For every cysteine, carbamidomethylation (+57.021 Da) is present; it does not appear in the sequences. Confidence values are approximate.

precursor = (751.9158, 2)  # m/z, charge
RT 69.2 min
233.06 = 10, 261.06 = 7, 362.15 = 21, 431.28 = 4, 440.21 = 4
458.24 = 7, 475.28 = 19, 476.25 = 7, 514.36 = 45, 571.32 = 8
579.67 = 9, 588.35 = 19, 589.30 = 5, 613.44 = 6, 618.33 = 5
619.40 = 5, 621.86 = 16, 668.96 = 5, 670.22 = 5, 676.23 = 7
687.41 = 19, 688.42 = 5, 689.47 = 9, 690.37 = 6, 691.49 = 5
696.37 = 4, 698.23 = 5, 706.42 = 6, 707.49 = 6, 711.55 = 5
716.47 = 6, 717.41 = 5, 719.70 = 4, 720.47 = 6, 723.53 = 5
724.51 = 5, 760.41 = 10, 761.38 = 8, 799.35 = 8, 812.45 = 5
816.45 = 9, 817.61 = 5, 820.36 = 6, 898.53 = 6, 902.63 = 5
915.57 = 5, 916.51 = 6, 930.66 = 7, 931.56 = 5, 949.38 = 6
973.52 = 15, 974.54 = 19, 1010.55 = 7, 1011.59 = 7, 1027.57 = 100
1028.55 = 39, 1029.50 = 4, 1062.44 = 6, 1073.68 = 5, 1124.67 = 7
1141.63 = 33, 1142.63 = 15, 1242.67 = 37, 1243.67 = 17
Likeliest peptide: FITNPNEVILSQK (prob. 99%)
Modifications: none
Chemical formula: C68H111N17O21
Monoisotopic mass: 1501.8140 Da
Error: +2.0 ppm
Explained intensity: 58%
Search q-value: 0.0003
Order not fixed by the main ion series: F1-I2, L10-K13
Labelled peaks: [(1027.57, "y9+"), (514.36, "y9++"), (1242.67, "y11+"), (1141.63, "y10+"), (362.15, "y3+ or b3+"), (687.41, "y6+"), (588.35, "y5+"), (475.28, "y4+"), (1243.67, "y11+ 13C"), (621.86, "y11++"), (1142.63, "y10+ 13C"), (233.06, "a2+"), (816.45, "y7+"), (261.06, "b2+"), (476.25, "b4+"), (1011.59, "b9-NH3+"), (930.66, "y8+"), (817.61, "y7+ 13C"), (688.42, "y6+ 13C"), (915.57, "b8+"), (589.30, "y5+ 13C"), (670.22, "b6-NH3+")]

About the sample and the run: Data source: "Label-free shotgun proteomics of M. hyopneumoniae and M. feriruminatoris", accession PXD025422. Species in the dataset: Mesomycoplasma hyopneumoniae 232 and Mycoplasma feriruminatoris. Sample details: strain: 232; material: cells; medium: Hayflick medium without glucose with 0.5% sodium pyruvate; time: 48 h growth. Protease for the digest: trypsin. Fragment spectra were generated by CID and measured on LTQ Orbitrap Velos. Fragment tolerance: 0.5 m/z.